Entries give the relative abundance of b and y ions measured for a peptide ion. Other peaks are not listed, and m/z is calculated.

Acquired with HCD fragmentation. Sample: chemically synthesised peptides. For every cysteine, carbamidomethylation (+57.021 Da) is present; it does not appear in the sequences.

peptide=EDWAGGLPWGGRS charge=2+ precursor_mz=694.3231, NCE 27
1143.569(3) = y(11)
957.490(27) = y(10)
886.453(58) = y(9)
829.432(15) = y(8)
772.410(8) = y(7)
729.320(11) = b(7)
659.326(100) = y(6)
616.236(6) = b(6)
572.288(7) = y(11)(2+)
562.273(4) = y(5)
559.215(2) = b(5)
502.193(8) = b(4)
431.156(15) = b(3)
376.194(10) = y(4)
330.167(3) = y(6)(2+)
319.172(2) = y(3)
245.077(5) = b(2)

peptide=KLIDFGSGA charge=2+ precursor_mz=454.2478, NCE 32
818.441(11) = b(8)
761.419(13) = b(7)
674.387(21) = b(6)
617.366(16) = b(5)
470.297(40) = b(4)
438.198(4) = y(5)
381.213(2) = b(7)(2+)
355.270(28) = b(3)
291.130(7) = y(4)
242.186(11) = b(2)
234.108(17) = y(3)
147.076(100) = y(2)

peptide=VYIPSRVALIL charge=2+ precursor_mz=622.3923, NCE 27
1112.683(4) = b(10)
999.599(29) = b(9)
981.646(18) = y(9)
886.515(7) = b(8)
868.561(100) = y(8)
771.509(2) = y(7)
556.845(2) = b(10)(2+)
500.303(6) = b(9)(2+)
491.326(7) = y(9)(2+)
443.761(5) = b(8)(2+)
434.784(10) = y(8)(2+)
376.223(10) = b(3)
263.139(63) = b(2)
245.186(19) = y(2)
132.102(7) = y(1)

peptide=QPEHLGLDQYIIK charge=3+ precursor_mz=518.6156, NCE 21
949.535(18) = y(8)
892.514(15) = y(7)
890.437(3) = b(8)
779.430(100) = y(6)
713.390(11) = y(12)(2+)
664.864(8) = y(11)(2+)
664.403(52) = y(5)
647.825(3) = b(11)(2+)
600.343(13) = y(10)(2+)
536.344(80) = y(4)
531.813(44) = y(9)(2+)
492.220(7) = b(4)
475.271(7) = y(8)(2+)
446.761(25) = y(7)(2+)
445.722(10) = b(8)(2+)
390.219(57) = y(6)(2+)
388.208(2) = b(7)(2+)
373.281(38) = y(3)
332.705(15) = y(5)(2+)
303.156(2) = b(5)(2+)
268.676(7) = y(4)(2+)
260.197(46) = y(2)
147.113(69) = y(1)

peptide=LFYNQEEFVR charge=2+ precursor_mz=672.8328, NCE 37
1231.574(14) = y(9)
1084.506(100) = y(8)
921.442(77) = y(7)
807.400(41) = y(6)
679.341(47) = y(5)
550.298(51) = y(4)
424.223(3) = b(3)
421.256(49) = y(3)
274.187(20) = y(2)
261.160(65) = b(2)
175.119(68) = y(1)

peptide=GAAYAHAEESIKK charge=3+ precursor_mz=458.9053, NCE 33
1012.542(11) = y(9)
941.505(15) = y(8)
804.446(47) = y(7)
771.342(1) = b(8)
733.409(18) = y(6)
659.344(3) = y(12)(2+)
623.825(100) = y(11)(2+)
604.366(10) = y(5)
588.306(68) = y(10)(2+)
506.775(63) = y(9)(2+)
475.324(11) = y(4)
471.256(93) = y(8)(2+)
402.727(2) = y(7)(2+)
388.292(4) = y(3)
275.208(37) = y(2)
238.166(2) = y(4)(2+)
200.103(17) = b(3)
147.113(47) = y(1)
129.066(83) = b(2)